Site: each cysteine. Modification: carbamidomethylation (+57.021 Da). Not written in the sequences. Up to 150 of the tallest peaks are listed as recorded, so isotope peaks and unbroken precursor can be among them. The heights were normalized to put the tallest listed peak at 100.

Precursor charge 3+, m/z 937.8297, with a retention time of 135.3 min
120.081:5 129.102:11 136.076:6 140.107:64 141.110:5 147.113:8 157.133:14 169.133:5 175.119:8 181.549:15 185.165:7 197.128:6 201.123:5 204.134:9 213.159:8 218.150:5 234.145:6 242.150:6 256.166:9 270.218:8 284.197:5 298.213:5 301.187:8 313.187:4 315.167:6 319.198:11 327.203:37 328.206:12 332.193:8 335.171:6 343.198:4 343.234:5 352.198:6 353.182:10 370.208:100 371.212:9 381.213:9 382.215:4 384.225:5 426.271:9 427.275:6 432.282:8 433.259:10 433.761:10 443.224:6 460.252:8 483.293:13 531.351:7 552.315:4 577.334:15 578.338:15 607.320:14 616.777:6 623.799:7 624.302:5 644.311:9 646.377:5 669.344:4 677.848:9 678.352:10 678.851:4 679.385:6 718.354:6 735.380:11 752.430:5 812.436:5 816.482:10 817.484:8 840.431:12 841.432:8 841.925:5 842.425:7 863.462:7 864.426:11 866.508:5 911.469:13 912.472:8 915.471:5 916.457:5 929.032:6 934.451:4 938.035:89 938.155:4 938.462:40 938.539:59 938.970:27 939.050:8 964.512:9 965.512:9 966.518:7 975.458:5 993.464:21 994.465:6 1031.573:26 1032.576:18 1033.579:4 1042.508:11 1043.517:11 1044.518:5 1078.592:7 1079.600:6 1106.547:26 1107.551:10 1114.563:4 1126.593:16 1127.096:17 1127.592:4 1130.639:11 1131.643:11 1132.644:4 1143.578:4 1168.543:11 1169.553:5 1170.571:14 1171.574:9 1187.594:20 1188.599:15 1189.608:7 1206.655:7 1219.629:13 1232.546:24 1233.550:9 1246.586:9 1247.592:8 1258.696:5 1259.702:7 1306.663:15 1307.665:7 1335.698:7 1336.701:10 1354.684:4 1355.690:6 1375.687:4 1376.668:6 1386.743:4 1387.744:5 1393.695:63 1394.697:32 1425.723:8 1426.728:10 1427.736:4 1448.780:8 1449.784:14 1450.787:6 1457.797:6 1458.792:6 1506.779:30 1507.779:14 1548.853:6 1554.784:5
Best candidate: ARGQGSSPVAMQK(prop)AQQVSQGLDVLTAK
Probability: 90%
Mods: propionylation on K13; Chemical formula: C118H203N37O40S; Calculated monoisotopic mass: 2810.4709 Da; Mass error: -1.3 ppm; Share of listed intensity explained: 20%; Cleavages seen: 17 of 26; From protein: Vinculin (VCL, P18206)
Ion assignments: 129.102 -> y1-H2O, 147.113 -> y1, 201.123 -> y2-NH3, 218.150 -> y2, 301.187 -> y3-H2O, 319.198 -> y3, 432.282 -> y4, 531.351 -> y5, 644.311 -> b7, 646.377 -> y6, 677.848 -> b13^2+, 678.352 -> b13^2+ iso1, 678.851 -> b13^2+ iso2, 812.436 -> a9, 816.482 -> y8, 817.484 -> y8 iso1, 840.431 -> b9, 841.432 -> b9 iso1, 911.469 -> b10, 912.472 -> b10 iso1, 1031.573 -> y10, 1032.576 -> y10 iso1, 1033.579 -> y10 iso2, 1042.508 -> b11, 1043.517 -> b11 iso1, 1044.518 -> b11 iso2, 1130.639 -> y11, 1131.643 -> y11 iso1, 1132.644 -> y11 iso2, 1170.571 -> b12, 1171.574 -> b12 iso1, 1258.696 -> y12, 1259.702 -> y12 iso1, 1354.684 -> b13, 1355.690 -> b13 iso1, 1425.723 -> b14, 1426.728 -> b14 iso1, 1427.736 -> b14 iso2, 1457.797 -> y14, 1458.792 -> y14 iso1

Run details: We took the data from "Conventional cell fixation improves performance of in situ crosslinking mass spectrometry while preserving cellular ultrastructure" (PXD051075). Species in the dataset: Escherichia coli and Homo sapiens. The proteins were cleaved with trypsin. Spectra were recorded on Orbitrap Eclipse using HCD fragmentation.